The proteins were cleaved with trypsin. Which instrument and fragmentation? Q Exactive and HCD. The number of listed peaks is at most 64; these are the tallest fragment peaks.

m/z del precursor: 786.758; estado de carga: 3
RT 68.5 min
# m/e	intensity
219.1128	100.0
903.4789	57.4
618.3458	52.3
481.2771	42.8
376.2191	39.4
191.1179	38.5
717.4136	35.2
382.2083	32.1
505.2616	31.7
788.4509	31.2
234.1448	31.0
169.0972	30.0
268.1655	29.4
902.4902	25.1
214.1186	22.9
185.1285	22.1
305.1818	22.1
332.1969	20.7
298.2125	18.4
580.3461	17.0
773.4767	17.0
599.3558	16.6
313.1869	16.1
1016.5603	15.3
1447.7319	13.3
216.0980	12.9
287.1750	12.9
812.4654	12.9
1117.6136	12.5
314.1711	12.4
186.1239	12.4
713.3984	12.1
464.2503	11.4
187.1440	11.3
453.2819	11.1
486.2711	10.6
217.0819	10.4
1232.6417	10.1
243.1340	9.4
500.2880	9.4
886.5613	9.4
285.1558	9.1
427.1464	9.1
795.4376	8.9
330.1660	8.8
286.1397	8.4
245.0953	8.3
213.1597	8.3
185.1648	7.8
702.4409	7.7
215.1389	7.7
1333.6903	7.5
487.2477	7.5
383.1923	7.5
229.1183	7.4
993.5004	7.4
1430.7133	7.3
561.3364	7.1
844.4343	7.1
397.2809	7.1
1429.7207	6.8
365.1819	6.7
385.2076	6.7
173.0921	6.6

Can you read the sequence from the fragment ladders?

The precursor m/z of 786.758 at charge 3+ translates to a neutral mass of 2357.252 Da.

We read the y series from the C-terminus, starting from water plus a proton (19.018):
y2 234.1448: +215.1270 = possibly K + S (order not shown)
y3 305.1818: +71.0370 = A
y4 376.2191: +71.0373 = A
y5 505.2616: +129.0425 = E
y6 618.3458: +113.0842 = L/I
y7 717.4136: +99.0678 = V
y8 788.4509: +71.0373 = A
y9 903.4789: +115.0280 = a gap consistent with D
y10 1016.5603: +113.0814 = L/I
y11 1117.6136: +101.0533 = T
y12 1232.6417: +115.0281 = D
y13 1333.6903: +101.0486 = T
y14 1447.7319: +114.0416 = N
Interval from the last y ion to the full peptide (MH+): 910.53 = a stretch of undetermined residues

b-ion series, N-terminus onward, starting at 1.007 (a proton):
b2 219.1128: +218.1055 = possibly A + F (order not shown)
b3 332.1969: +113.0841 = L/I
b5 500.2880: +168.0911 = possibly A + P (order not shown)
b6 599.3558: +99.0678 = V
b7 713.3984: +114.0426 = N
b8 812.4654: +99.0670 = V

Across the two ladders, b 812.4654 to the complement of y 1447.7319: 99.07 = V

Result: [218.1055]L[168.0911]VNVVNTDTL[115.0280]AVLEAA[215.1270], incomplete where a mass is shown. L stands for leucine or isoleucine, which have the same mass.

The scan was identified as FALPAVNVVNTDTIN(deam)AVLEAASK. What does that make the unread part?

- FA: calculated 218.106, observed 218.1055
- PA: calculated 168.090, observed 168.0911
- N(deam): calculated 115.027, observed 115.0280
- SK: calculated 215.127, observed 215.1270
Peptide mass: 2357.248 Da (calculated).

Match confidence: secure, 99%
Interpreted peaks:
b2: 219.1128
y9: 903.4789
y6: 618.3458
PAVNV internal: 481.2771
y4: 376.2191
a2: 191.1179
y7: 717.4136
PAVN internal: 382.2083
y5: 505.2616
y8: 788.4509
y2: 234.1448
PA internal: 169.0972
PAV internal: 268.1655
VN internal: 214.1186
AL internal: 185.1285
y3: 305.1818
b3: 332.1969
PAVNVV internal: 580.3461
b6: 599.3558
VNV internal: 313.1869
y10: 1016.5603
y14: 1447.7319
NT internal: 216.0980
y3-H2O: 287.1750
b8: 812.4654
y11: 1117.6136
LEA internal: 314.1711
VN-CO internal: 186.1239
b7: 713.3984
TI-CO internal: 187.1440
TD internal: 217.0819
y12: 1232.6417
LE internal: 243.1340
b5: 500.2880
AVN internal: 285.1558
b8-NH3: 795.4376
DTI internal: 330.1660
N(deam)AV internal: 286.1397
VL internal: 213.1597
VL-CO internal: 185.1648
TI internal: 215.1389
y13: 1333.6903
y5-H2O: 487.2477
IN(deam) internal: 229.1183
y14-NH3: 1430.7133
y14-H2O: 1429.7207
LEAA internal: 385.2076